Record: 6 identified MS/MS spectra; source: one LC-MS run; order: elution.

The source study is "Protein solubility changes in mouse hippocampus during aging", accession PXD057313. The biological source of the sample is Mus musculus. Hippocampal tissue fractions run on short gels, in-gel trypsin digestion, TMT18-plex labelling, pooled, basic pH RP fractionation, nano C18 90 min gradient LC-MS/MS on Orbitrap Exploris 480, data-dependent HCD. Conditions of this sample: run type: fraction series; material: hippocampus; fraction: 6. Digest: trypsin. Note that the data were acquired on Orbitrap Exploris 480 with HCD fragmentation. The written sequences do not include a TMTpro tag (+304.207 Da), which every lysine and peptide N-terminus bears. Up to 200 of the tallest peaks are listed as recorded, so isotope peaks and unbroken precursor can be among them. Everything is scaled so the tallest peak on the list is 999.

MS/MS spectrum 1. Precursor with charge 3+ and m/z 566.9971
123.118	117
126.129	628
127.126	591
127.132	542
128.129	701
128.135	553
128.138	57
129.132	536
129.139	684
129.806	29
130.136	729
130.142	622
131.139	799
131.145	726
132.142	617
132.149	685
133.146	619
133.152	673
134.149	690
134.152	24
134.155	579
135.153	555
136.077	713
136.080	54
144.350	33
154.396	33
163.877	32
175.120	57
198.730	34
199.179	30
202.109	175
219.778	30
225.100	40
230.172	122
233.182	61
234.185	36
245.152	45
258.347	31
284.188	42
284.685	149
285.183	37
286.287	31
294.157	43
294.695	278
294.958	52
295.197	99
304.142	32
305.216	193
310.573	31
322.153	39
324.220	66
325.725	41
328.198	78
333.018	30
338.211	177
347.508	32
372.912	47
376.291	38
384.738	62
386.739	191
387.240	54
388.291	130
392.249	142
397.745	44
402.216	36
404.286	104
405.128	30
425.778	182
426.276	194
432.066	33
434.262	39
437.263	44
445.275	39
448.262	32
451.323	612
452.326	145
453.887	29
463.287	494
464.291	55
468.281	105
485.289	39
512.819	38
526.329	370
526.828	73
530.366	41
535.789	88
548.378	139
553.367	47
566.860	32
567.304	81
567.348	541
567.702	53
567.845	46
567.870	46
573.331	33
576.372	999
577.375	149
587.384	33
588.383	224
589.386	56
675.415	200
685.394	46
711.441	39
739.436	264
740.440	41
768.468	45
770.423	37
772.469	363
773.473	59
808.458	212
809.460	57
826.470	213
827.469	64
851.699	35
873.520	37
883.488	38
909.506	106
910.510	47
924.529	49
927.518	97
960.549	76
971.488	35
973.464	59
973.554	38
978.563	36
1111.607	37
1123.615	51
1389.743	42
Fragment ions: y1 +K (451.32) | y2 +H (588.38) | y2++ (294.70) | y3 +S (675.42) | y3++ (338.21) | y4 +P (772.47) | y4++ (386.74) | y5 +T (873.52) | y5++ (437.26) | y6 +S (960.55) | y7 +Y (1123.62) | b1 +S (392.25) | b2 +A (463.29) | b3 +I (576.37) | b4 +Y (739.44) | b5 +S (826.47) | b6 +T (927.52) | b8 +PS (1111.61) | b2-H2O (445.28) | b5-H2O (808.46) | b6-H2O (909.51) | a3 (548.38) | a4 (711.44) | int(SH) (225.10) | int(PSH-H2O) (304.14) | int(PSH) (322.15) | imm. Y (136.08) | whole tag (305.22) | tag reporter (126.13) | tag reporter (127.13) | tag reporter (127.13) | tag reporter (128.13) | tag reporter (128.14) | tag reporter (128.14) | tag reporter (129.13) | tag reporter (129.14) | tag reporter (130.14) | tag reporter (130.14) | tag reporter (131.14) | tag reporter (131.15) | tag reporter (132.14) | tag reporter (132.15) | tag reporter (133.15) | tag reporter (133.15) | tag reporter (134.15) | tag reporter (134.15) | tag reporter (134.16) | tag reporter (135.15) | y2++ isotope (295.20) | y4++ isotope (387.24) | y1 isotope (452.33) | b2 isotope (464.29) | b3 isotope (577.38) | y2 isotope (589.39) | b4 isotope (740.44) | y4 isotope (773.47) | b5-H2O isotope (809.46) | b5 isotope (827.47) | b6-H2O isotope (910.51)
Candidate: SAIYSTPSHK
Probability correct: 99%
Modified residues: only the fixed ones; Calculated mass: 1697.9598 Da; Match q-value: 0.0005; Observed mass: 1697.969 Da; Order not fixed by the main ion series: none

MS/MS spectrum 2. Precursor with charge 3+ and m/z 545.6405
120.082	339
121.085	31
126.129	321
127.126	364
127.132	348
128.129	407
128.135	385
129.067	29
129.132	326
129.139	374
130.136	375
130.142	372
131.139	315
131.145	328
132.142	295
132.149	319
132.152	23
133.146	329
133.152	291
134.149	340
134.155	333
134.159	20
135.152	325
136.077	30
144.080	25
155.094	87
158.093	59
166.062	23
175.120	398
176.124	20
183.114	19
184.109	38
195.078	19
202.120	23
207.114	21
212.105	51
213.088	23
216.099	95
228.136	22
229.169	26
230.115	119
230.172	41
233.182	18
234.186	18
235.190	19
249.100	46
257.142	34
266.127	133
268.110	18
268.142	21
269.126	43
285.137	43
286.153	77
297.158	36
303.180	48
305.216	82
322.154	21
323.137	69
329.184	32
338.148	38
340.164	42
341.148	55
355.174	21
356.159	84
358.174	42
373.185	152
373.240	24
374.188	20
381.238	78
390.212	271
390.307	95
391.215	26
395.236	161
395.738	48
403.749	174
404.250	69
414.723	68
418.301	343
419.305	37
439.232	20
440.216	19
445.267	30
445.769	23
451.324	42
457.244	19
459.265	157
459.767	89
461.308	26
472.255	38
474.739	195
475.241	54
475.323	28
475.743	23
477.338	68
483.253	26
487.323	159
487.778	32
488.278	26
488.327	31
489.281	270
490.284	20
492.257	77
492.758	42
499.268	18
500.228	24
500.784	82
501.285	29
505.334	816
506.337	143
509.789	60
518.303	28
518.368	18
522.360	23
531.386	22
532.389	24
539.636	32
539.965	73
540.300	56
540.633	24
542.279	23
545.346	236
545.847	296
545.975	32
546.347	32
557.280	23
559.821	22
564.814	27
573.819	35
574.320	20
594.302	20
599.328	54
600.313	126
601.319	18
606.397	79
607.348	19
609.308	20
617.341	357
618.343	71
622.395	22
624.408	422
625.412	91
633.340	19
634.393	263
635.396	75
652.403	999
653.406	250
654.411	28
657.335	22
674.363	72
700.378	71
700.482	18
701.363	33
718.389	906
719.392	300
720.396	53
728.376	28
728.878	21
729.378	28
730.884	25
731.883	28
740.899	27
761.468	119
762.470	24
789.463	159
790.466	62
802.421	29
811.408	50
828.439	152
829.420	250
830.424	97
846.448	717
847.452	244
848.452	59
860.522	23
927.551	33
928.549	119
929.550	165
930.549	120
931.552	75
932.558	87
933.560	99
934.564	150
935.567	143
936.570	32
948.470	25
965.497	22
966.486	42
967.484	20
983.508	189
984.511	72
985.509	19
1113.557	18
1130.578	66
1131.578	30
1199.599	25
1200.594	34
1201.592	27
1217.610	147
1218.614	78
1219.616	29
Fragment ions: y1 +R (175.12) | y2 +Q (303.18) | y3 +S (390.21) | y4 +V (489.28) | y5 +Q (617.34) | y6 +T (718.39) | y7 +Q (846.45) | y8 +H (983.51) | y8++ (492.26) | y9 +F (1130.58) | y10 +S (1217.61) | y10++ (609.31) | b1 +L (418.30) | b2 +S (505.33) | b3 +F (652.40) | b4 +H (789.46) | b4++ (395.24) | b5++ +Q (459.27) | b6++ +T (509.79) | b7++ +Q (573.82) | y1-NH3 (158.09) | y2-NH3 (286.15) | y3-NH3 (373.19) | y4-NH3 (472.26) | y5-H2O (599.33) | y5-NH3 (600.31) | y6-H2O (700.38) | y6-NH3 (701.36) | y7-H2O (828.44) | y7-NH3 (829.42) | y7-H2O++ (414.72) | y8-H2O (965.50) | y8-NH3 (966.49) | y8-H2O++ (483.25) | y9-NH3 (1113.56) | y9-NH3++ (557.28) | y10-H2O (1199.60) | y10-NH3 (1200.59) | b2-H2O (487.32) | b3-H2O (634.39) | b6-H2O++ (500.78) | b7-H2O++ (564.81) | a1 (390.31) | a2 (477.34) | a3 (624.41) | a4 (761.47) | parent-H2O+++ (539.64) | parent-NH3+++ (539.97) | int(QT-CO) (202.12) | int(QT-H2O) (212.11) | int(SQ) (216.10) | int(QV) (228.14) | int(QT) (230.12) | int(FH-CO) (257.14) | int(HQ) (266.13) | int(FH) (285.14) | int(TQV) (329.18) | int(QTQ-H2O) (340.16) | int(QTQ) (358.17) | int(QTQV) (457.24) | int(SFHQ) (500.23) | imm. F (120.08) | whole tag (305.22) | tag reporter (126.13) | tag reporter (127.13) | tag reporter (127.13) | tag reporter (128.13) | tag reporter (128.14) | tag reporter (129.13) | tag reporter (129.14) | tag reporter (130.14) | tag reporter (130.14) | tag reporter (131.14) | tag reporter (131.15) | tag reporter (132.14) | tag reporter (132.15) | tag reporter (132.15) | tag reporter (133.15) | tag reporter (133.15) | tag reporter (134.15) | tag reporter (134.16) | tag reporter (134.16) | tag reporter (135.15) | imm. F isotope (121.09) | y1 isotope (176.12) | y3-NH3 isotope (374.19) | y3 isotope (391.22) | b4++ isotope (395.74) | b1 isotope (419.31) | b5++ isotope (459.77) | b2-H2O isotope (488.33) | y4 isotope (490.28) | y8++ isotope (492.76) | b6-H2O++ isotope (501.29) | b2 isotope (506.34) | parent-NH3+++ isotope (540.30) | parent-NH3+++ 2nd isotope (540.63) | b7++ isotope (574.32) | y5-NH3 isotope (601.32) | y5 isotope (618.34) | a3 isotope (625.41) | b3-H2O isotope (635.40) | b3 isotope (653.41) | b3 2nd isotope (654.41) | y6 isotope (719.39) | y6 2nd isotope (720.40) | a4 isotope (762.47) | b4 isotope (790.47) | y7-NH3 isotope (830.42) | y7 isotope (847.45) | y7 2nd isotope (848.45) | y8-NH3 isotope (967.48) | y8 isotope (984.51) | y8 2nd isotope (985.51) | y9 isotope (1131.58) | y10-NH3 isotope (1201.59) | y10 isotope (1218.61) | y10 2nd isotope (1219.62)
Candidate: LSFHQTQVSQR
Probability correct: 99%
Modified residues: only the fixed ones; Calculated mass: 1633.8861 Da; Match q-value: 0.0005; Observed mass: 1633.900 Da; Order not fixed by the main ion series: none

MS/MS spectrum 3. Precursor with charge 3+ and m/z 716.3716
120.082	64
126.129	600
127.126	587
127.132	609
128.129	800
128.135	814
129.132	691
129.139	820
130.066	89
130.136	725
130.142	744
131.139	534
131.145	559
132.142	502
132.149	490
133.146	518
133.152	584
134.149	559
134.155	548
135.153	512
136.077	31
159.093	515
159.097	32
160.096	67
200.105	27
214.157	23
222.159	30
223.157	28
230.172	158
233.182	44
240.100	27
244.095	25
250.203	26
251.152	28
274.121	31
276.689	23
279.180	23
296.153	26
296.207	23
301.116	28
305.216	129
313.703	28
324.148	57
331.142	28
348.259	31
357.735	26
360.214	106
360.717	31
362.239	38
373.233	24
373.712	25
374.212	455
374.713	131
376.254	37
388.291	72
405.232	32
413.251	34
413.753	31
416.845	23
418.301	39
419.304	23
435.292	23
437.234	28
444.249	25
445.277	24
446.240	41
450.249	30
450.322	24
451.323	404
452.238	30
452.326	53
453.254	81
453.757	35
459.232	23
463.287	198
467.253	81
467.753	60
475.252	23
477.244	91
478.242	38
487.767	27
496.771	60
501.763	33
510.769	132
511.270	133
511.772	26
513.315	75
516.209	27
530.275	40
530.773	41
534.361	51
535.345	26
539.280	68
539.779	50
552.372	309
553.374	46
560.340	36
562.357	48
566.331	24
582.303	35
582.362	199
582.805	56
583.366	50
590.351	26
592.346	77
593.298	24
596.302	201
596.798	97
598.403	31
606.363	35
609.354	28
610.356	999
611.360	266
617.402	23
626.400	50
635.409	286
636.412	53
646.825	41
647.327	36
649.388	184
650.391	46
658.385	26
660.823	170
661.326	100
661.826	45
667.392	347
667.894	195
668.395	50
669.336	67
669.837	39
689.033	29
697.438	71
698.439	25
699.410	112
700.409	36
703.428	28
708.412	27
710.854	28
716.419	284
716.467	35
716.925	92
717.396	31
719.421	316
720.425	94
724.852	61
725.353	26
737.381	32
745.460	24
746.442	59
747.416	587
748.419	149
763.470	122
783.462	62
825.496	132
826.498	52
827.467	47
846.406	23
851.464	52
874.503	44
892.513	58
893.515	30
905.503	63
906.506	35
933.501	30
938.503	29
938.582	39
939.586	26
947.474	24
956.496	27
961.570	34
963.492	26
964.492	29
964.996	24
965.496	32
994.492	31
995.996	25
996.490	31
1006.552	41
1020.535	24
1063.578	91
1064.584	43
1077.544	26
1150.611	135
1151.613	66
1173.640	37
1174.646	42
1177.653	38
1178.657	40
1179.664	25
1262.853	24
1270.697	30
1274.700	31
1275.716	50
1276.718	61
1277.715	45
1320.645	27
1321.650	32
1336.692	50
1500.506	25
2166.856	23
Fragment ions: y1 +K (451.32) | y2 +T (552.37) | y2++ (276.69) | y3 +M[+15.9949] (699.41) | y4 +Q (827.47) | b1 +G (362.24) | b2 +T (463.29) | b3 +F (610.36) | b4 +H (747.42) | b4++ (374.21) | b5 +W (933.50) | b5++ (467.25) | b6 +S (1020.54) | b6++ (510.77) | b7 +G (1077.54) | b7++ (539.28) | b8++ +N (596.30) | b9 +E (1320.65) | b9++ (660.82) | b10++ +Q (724.85) | y2-H2O (534.36) | y2-NH3 (535.35) | y3-CH4SO (635.41) | y4-CH4SO (763.47) | y4-H2O++ (405.23) | y5-CH4SO (892.51) | y5-H2O (938.50) | y6-CH4SO (1006.55) | y7-CH4SO (1063.58) | y8-CH4SO (1150.61) | y9-CH4SO (1336.69) | b2-H2O (445.28) | b3-H2O (592.35) | b6-H2O++ (501.76) | b7-H2O++ (530.28) | a2 (435.29) | a3 (582.36) | a4 (719.42) | a5 (905.50) | int(NE) (244.10) | int(WS) (274.12) | int(HW-CO) (296.15) | int(GNE) (301.12) | int(HW) (324.15) | int(WSG) (331.14) | imm. F (120.08) | imm. W (159.09) | whole tag (305.22) | tag reporter (126.13) | tag reporter (127.13) | tag reporter (127.13) | tag reporter (128.13) | tag reporter (128.14) | tag reporter (129.13) | tag reporter (129.14) | tag reporter (130.14) | tag reporter (130.14) | tag reporter (131.14) | tag reporter (131.15) | tag reporter (132.14) | tag reporter (132.15) | tag reporter (133.15) | tag reporter (133.15) | tag reporter (134.15) | tag reporter (134.16) | tag reporter (135.15) | imm. W isotope (160.10) | b4++ isotope (374.71) | y1 isotope (452.33) | b5++ isotope (467.75) | b6++ isotope (511.27) | b6++ 2nd isotope (511.77) | b7-H2O++ isotope (530.77) | b7++ isotope (539.78) | y2 isotope (553.37) | a3 isotope (583.37) | b8++ isotope (596.80) | b3 isotope (611.36) | y3-CH4SO isotope (636.41) | b9++ isotope (661.33) | b9++ 2nd isotope (661.83) | y3 isotope (700.41) | a4 isotope (720.43) | b10++ isotope (725.35) | b4 isotope (748.42) | y5-CH4SO isotope (893.52) | a5 isotope (906.51) | y7-CH4SO isotope (1064.58) | y8-CH4SO isotope (1151.61) | b9 isotope (1321.65)
Candidate: GTFHWSGNEQM[+15.9949]TK
Probability correct: 99%
Modified residues: oxidation on M11; Calculated mass: 2146.0763 Da; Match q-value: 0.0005; Observed mass: 2146.093 Da; Order not fixed by the main ion series: none

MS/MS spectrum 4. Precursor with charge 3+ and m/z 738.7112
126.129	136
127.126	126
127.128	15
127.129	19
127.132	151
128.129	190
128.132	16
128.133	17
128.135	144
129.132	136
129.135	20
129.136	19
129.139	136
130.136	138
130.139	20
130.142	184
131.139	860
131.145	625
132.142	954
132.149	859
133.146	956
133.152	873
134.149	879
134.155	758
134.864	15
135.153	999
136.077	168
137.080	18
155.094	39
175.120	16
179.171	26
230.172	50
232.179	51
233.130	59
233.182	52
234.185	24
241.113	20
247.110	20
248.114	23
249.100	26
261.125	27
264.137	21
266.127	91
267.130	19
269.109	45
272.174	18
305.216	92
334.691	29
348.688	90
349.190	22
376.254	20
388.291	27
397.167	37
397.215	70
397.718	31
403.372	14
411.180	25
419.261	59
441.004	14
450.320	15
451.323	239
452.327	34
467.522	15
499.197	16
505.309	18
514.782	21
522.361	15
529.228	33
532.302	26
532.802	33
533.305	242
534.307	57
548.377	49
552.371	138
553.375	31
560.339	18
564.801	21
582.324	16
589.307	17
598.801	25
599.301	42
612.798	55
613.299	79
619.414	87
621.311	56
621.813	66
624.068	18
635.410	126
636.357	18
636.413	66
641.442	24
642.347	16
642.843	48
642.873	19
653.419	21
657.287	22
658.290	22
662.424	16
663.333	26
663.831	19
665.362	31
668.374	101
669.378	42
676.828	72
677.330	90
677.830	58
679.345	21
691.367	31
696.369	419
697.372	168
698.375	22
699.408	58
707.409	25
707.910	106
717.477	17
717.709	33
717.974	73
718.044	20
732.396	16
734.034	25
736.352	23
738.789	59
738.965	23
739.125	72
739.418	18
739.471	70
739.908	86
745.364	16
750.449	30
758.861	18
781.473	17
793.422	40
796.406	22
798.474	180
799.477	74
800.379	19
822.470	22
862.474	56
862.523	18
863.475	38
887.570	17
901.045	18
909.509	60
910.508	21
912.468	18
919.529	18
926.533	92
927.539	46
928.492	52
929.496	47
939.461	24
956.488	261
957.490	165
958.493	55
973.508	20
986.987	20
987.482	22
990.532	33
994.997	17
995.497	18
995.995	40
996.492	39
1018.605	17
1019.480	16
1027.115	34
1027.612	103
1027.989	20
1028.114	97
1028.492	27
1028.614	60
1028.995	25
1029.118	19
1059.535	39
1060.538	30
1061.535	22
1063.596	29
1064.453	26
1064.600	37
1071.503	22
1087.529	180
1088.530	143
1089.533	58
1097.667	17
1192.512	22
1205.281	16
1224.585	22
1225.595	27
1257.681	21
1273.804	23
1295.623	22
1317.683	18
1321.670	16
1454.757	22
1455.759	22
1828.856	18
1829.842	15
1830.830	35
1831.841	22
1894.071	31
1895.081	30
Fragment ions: y1 +K (451.32) | y2 +T (552.37) | y3 +M[+15.9949] (699.41) | y4 +Y (862.47) | y5 +Q (990.53) | b1 +N (419.26) | b2 +N (533.31) | b3 +Y (696.37) | b4 +P (793.42) | b5 +Y (956.49) | b6 +M (1087.53) | b7 +H (1224.59) | b7++ (612.80) | b8++ +Q (676.83) | y3-CH4SO (635.41) | y4-CH4SO (798.47) | y5-CH4SO (926.53) | y5-NH3 (973.51) | y6-CH4SO (1063.60) | y7-NH3++ (621.31) | y9-CH4SO (1454.76) | b3-NH3 (679.35) | b5-NH3 (939.46) | a2 (505.31) | a3 (668.37) | a5 (928.49) | a6 (1059.54) | int(YP-CO) (233.13) | int(MH-CO) (241.11) | int(YP) (261.13) | int(HQ) (266.13) | int(MH) (269.11) | int(MHQ) (397.17) | int(PYMH) (529.23) | int(PYMHQ) (657.29) | imm. Y (136.08) | whole tag (305.22) | tag reporter (126.13) | tag reporter (127.13) | tag reporter (127.13) | tag reporter (127.13) | tag reporter (127.13) | tag reporter (128.13) | tag reporter (128.13) | tag reporter (128.13) | tag reporter (128.14) | tag reporter (129.13) | tag reporter (129.14) | tag reporter (129.14) | tag reporter (129.14) | tag reporter (130.14) | tag reporter (130.14) | tag reporter (130.14) | tag reporter (131.14) | tag reporter (131.15) | tag reporter (132.14) | tag reporter (132.15) | tag reporter (133.15) | tag reporter (133.15) | tag reporter (134.15) | tag reporter (134.16) | tag reporter (135.15) | imm. Y isotope (137.08) | int(HQ) isotope (267.13) | y1 isotope (452.33) | b2 isotope (534.31) | y2 isotope (553.38) | b7++ isotope (613.30) | y7-NH3++ isotope (621.81) | y3-CH4SO isotope (636.41) | a3 isotope (669.38) | b8++ isotope (677.33) | b8++ 2nd isotope (677.83) | b3 isotope (697.37) | b3 2nd isotope (698.38) | y4-CH4SO isotope (799.48) | y4 isotope (863.48) | y5-CH4SO isotope (927.54) | a5 isotope (929.50) | b5 isotope (957.49) | b5 2nd isotope (958.49) | a6 isotope (1060.54) | a6 2nd isotope (1061.54) | y6-CH4SO isotope (1064.60) | b6 isotope (1088.53) | b6 2nd isotope (1089.53) | b7 isotope (1225.60) | y9-CH4SO isotope (1455.76)
Candidate: NNYPYMHQYM[+15.9949]TK
Probability correct: 99%
Modified residues: oxidation on M10; Calculated mass: 2213.0895 Da; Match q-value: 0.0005; Observed mass: 2213.112 Da; Order not fixed by the main ion series: none

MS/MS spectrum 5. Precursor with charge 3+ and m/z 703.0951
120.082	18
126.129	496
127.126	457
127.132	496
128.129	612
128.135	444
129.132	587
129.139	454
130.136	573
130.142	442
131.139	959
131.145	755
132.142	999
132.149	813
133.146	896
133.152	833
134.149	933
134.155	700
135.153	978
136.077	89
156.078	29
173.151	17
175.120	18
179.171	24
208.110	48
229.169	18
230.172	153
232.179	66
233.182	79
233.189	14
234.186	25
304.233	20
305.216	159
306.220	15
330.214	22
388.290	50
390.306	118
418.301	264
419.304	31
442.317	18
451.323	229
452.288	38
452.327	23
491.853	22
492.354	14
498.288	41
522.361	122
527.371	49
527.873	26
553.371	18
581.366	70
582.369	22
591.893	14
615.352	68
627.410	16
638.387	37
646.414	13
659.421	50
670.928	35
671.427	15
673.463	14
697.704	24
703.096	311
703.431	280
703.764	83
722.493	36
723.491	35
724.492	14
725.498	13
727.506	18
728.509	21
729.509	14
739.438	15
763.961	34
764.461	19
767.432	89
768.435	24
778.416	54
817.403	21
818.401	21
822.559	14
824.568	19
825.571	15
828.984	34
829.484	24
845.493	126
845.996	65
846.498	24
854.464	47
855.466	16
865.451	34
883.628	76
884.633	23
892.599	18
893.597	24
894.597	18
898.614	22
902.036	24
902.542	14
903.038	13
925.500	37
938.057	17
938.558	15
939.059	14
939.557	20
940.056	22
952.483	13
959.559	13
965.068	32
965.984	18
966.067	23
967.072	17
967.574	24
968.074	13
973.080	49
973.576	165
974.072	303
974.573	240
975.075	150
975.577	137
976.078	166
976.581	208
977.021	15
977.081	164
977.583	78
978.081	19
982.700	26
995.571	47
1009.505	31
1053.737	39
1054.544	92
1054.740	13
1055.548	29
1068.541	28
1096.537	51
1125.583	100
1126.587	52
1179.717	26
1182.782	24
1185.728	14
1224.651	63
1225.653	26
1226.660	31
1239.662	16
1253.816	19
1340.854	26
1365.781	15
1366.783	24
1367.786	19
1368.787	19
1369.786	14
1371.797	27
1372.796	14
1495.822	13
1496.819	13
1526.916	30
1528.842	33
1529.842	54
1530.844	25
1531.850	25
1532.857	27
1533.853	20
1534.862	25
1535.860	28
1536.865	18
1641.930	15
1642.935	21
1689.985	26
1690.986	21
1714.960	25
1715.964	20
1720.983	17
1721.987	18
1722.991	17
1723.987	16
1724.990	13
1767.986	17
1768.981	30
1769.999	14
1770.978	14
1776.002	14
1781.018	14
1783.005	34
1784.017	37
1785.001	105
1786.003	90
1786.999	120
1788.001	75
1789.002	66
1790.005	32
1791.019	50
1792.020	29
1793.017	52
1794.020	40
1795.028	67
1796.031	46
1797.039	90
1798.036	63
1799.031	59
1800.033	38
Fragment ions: y1 +K (451.32) | y2 +K (883.63) | y2++ (442.32) | y3 +V (982.70) | y3++ (491.85) | y4 +A (1053.74) | y4++ (527.37) | y5 +E (1182.78) | y5++ (591.89) | y6 +A (1253.82) | y6++ (627.41) | y7 +S (1340.85) | y7++ (670.93) | y9 +GE (1526.92) | y9++ (763.96) | y10 +Y (1689.99) | y10++ (845.49) | b1 +I (418.30) | b2 +Y (581.37) | b3 +G (638.39) | b4 +E (767.43) | b5 +S (854.46) | b6 +A (925.50) | b7 +E (1054.54) | b8 +A (1125.58) | b9 +V (1224.65) | b10++ +K (828.98) | a1 (390.31) | a2 (553.37) | a4 (739.44) | parent+++ (703.10) | imm. Y (136.08) | whole tag (305.22) | tag reporter (126.13) | tag reporter (127.13) | tag reporter (127.13) | tag reporter (128.13) | tag reporter (128.14) | tag reporter (129.13) | tag reporter (129.14) | tag reporter (130.14) | tag reporter (130.14) | tag reporter (131.14) | tag reporter (131.15) | tag reporter (132.14) | tag reporter (132.15) | tag reporter (133.15) | tag reporter (133.15) | tag reporter (134.15) | tag reporter (134.16) | tag reporter (135.15) | whole tag isotope (306.22) | b1 isotope (419.30) | y1 isotope (452.33) | y3++ isotope (492.35) | y4++ isotope (527.87) | b2 isotope (582.37) | y7++ isotope (671.43) | parent+++ isotope (703.43) | parent+++ 2nd isotope (703.76) | y9++ isotope (764.46) | b4 isotope (768.44) | b10++ isotope (829.48) | y10++ isotope (846.00) | y10++ 2nd isotope (846.50) | b5 isotope (855.47) | y2 isotope (884.63) | y4 isotope (1054.74) | b7 isotope (1055.55) | b8 isotope (1126.59) | b9 isotope (1225.65) | b9 2nd isotope (1226.66) | y10 isotope (1690.99)
Candidate: IYGESAEAVKK
Probability correct: 99%
Modified residues: only the fixed ones; Calculated mass: 2106.2506 Da; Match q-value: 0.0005; Observed mass: 2106.263 Da; Order not fixed by the main ion series: none

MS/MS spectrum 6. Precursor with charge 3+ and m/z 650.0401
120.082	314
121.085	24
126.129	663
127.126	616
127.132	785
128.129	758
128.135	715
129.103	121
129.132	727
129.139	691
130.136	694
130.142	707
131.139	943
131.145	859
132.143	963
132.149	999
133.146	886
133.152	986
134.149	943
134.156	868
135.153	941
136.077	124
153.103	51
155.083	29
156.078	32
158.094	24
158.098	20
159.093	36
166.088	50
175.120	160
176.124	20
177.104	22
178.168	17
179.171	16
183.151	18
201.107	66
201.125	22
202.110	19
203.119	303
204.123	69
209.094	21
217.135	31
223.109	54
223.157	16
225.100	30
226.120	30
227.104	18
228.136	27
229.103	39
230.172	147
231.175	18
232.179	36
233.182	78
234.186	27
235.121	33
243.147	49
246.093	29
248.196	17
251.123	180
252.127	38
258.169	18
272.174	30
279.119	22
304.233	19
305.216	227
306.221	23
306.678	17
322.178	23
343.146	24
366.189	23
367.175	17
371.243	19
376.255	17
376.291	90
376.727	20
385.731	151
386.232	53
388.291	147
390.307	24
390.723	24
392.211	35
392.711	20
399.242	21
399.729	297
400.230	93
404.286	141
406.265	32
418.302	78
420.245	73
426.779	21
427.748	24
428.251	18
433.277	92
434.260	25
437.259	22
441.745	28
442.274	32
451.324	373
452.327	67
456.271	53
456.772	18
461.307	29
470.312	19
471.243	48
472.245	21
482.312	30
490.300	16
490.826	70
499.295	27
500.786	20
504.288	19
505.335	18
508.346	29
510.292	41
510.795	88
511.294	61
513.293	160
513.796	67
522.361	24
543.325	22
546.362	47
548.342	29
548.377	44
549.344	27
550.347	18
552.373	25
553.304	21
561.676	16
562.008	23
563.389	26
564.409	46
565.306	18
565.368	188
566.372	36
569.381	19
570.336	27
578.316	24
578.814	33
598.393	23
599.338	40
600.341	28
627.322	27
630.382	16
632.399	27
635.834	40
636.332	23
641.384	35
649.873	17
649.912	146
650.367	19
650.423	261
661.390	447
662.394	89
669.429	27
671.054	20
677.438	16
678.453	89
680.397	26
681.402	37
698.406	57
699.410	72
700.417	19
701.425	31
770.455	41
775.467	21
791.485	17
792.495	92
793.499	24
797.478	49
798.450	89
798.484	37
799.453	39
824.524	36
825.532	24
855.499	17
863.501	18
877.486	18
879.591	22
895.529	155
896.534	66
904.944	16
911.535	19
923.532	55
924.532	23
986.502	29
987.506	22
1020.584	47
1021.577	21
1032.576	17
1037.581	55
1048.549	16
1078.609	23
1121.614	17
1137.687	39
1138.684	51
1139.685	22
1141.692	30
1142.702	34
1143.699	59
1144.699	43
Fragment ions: y1 +K (451.32) | y2 +N (565.37) | y3 +I (678.45) | y4 +N (792.50) | y5 +M (923.53) | y6 +N (1037.58) | b1 +Q (433.28) | b2 +L (546.36) | b3 +D (661.39) | b4 +H (798.45) | b4++ (399.73) | b5 +I (911.54) | b5++ (456.27) | b6++ +N (513.29) | b7++ +M (578.81) | b8++ +N (635.83) | y2-NH3 (548.34) | y4-NH3 (775.47) | b4-H2O++ (390.72) | b6-H2O++ (504.29) | b8-NH3++ (627.32) | a4 (770.46) | whole tag (305.22) | tag reporter (126.13) | tag reporter (127.13) | tag reporter (127.13) | tag reporter (128.13) | tag reporter (128.14) | tag reporter (129.13) | tag reporter (129.14) | tag reporter (130.14) | tag reporter (130.14) | tag reporter (131.14) | tag reporter (131.15) | tag reporter (132.14) | tag reporter (132.15) | tag reporter (133.15) | tag reporter (133.15) | tag reporter (134.15) | tag reporter (134.16) | tag reporter (135.15) | whole tag isotope (306.22) | b4++ isotope (400.23) | y1 isotope (452.33) | b5++ isotope (456.77) | b6++ isotope (513.80) | y2 isotope (566.37) | b8++ isotope (636.33) | b3 isotope (662.39) | y4 isotope (793.50) | b4 isotope (799.45) | y5 isotope (924.53)
Candidate: QLDHINMNINK
Probability correct: 99%
Modified residues: only the fixed ones; Calculated mass: 1947.0857 Da; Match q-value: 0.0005; Observed mass: 1947.098 Da; Order not fixed by the main ion series: none